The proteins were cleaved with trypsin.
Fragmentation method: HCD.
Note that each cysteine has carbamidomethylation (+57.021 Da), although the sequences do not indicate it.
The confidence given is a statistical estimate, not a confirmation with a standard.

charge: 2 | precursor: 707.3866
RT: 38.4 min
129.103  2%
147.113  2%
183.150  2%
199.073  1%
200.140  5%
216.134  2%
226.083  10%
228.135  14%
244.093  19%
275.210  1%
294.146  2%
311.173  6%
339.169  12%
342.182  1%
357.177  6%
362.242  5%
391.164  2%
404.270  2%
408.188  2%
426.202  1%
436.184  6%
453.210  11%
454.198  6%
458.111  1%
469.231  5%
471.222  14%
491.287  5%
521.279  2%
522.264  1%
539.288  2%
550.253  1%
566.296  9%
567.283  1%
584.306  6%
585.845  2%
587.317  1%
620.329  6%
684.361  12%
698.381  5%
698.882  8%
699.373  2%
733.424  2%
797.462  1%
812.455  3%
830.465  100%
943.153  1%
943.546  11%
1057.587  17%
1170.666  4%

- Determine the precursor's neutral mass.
  With 1.00728 as the proton mass, (m/z − 1.00728) × 2 = 1412.759 Da.

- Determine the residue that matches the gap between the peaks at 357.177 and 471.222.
  Measured gap 114.045 versus residue mass 114.043: a match to asparagine (N).

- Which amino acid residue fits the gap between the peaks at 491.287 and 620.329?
  The residue mass of glutamate (E) is 129.043, which matches the gap of 129.042.

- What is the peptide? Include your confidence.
  #1 ENLNIPIEESKK | confident

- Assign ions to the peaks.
  129.10: y(1)-H2O+
147.11: y(1)+
200.14: internal NL-CO
216.13: internal SK
226.08: b(2)-H2O+
228.14: internal NL
244.09: b(2)+
275.21: y(2)+
339.17: b(3)-H2O+
357.18: b(3)+
362.24: y(3)+
453.21: b(4)-H2O+
454.20: b(4)-NH3+
469.23: internal PIEE
471.22: b(4)+
491.29: y(4)+
566.30: b(5)-H2O+
567.28: b(5)-NH3+
584.31: b(5)+
585.85: y(10)++
620.33: y(5)+
684.36: internal PIEESK
698.38: p-H2O++
698.88: p-NH3++
812.46: y(7)-H2O+
830.47: y(7)+
943.55: y(8)+
1057.59: y(9)+
1170.67: y(10)+